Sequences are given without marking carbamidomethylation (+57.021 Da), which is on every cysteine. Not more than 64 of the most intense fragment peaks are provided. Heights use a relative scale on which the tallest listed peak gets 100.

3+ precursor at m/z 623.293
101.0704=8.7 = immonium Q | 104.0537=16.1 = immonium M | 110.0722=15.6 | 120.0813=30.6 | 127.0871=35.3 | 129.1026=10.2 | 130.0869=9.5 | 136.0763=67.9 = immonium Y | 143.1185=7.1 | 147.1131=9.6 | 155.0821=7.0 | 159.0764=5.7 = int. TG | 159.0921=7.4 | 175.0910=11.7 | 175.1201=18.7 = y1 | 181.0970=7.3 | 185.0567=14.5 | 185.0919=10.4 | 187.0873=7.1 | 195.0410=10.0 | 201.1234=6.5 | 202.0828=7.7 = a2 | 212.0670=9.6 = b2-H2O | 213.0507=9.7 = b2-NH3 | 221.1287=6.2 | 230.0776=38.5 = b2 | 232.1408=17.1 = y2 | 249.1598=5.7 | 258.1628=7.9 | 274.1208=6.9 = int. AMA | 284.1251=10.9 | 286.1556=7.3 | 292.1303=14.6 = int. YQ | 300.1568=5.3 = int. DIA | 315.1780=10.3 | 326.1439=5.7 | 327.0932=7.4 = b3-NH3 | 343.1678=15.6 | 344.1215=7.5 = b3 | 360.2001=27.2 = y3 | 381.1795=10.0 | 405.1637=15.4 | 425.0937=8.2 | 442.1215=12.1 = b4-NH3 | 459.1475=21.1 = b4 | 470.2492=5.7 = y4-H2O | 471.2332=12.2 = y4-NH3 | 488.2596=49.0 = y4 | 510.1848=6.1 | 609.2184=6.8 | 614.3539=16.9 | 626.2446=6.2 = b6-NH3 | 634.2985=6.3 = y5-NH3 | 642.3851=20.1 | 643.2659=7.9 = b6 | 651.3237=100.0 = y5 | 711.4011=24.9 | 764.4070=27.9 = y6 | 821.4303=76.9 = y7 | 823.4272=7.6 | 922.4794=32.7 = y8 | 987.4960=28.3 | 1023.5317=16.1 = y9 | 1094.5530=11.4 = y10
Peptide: DNNDIAMATTGLYQQGR
Reliability: almost certain, 99%
Chemical formula: C76H122N24O29S | Monoisotopic mass: 1866.8530 Da | Matched intensity: 61% | Cleavages seen: 14 of 16 | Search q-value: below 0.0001 | Residues the ladder does not order: D1-N2, I5-A6

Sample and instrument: Sample conditions: material: cell pellet. Cleaved with trypsin. MS/MS acquired on Q Exactive.